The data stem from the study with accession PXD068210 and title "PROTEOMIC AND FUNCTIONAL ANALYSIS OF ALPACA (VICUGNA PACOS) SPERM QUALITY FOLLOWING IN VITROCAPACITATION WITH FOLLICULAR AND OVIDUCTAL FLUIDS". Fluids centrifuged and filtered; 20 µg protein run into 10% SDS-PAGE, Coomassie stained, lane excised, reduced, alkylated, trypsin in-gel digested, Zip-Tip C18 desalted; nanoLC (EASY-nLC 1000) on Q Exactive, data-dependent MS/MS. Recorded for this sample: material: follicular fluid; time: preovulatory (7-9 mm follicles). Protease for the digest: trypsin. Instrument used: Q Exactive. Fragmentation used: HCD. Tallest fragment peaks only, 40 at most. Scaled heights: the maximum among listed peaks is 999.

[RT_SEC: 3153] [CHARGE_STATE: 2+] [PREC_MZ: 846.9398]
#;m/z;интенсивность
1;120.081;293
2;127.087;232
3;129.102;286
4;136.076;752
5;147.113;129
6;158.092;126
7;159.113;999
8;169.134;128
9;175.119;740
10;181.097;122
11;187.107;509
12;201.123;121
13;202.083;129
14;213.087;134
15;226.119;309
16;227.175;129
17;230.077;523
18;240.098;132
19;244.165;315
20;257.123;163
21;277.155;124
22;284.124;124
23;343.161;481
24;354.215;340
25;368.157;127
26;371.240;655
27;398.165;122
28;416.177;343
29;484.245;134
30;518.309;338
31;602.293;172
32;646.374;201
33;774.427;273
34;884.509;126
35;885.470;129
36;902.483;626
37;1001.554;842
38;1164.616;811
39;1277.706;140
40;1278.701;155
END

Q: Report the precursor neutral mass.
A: Neutral mass = 2 × (m/z − 1.00728) = 1691.865 Da.

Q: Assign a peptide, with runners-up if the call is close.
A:
- SVNDLYVQQQFPVR [0.99]

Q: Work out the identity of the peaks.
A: Imm-F = 120.081, Imm-Y = 136.076, y1-NH3 = 158.092, a2 = 159.113, y1 = 175.119, b2 = 187.107, int. ND-CO = 202.083, int. ND = 230.077, int. QQ = 257.123, int. LY = 277.155, b3-NH3 = 284.124, int. NDL = 343.161, y3-NH3 = 354.215, y3 = 371.240, b4-H2O = 398.165, b4 = 416.177, y4 = 518.309, y5 = 646.374, y6 = 774.427, y7 = 902.483, y8 = 1001.554, y9 = 1164.616, y10 = 1277.706, y10 iso1 = 1278.701

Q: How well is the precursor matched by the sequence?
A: We calculate m/z 846.9388, so the error is +1.1 ppm.

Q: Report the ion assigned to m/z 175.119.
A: m/z 175.119 is identified as y1, representing the last residue (R), charge 1+.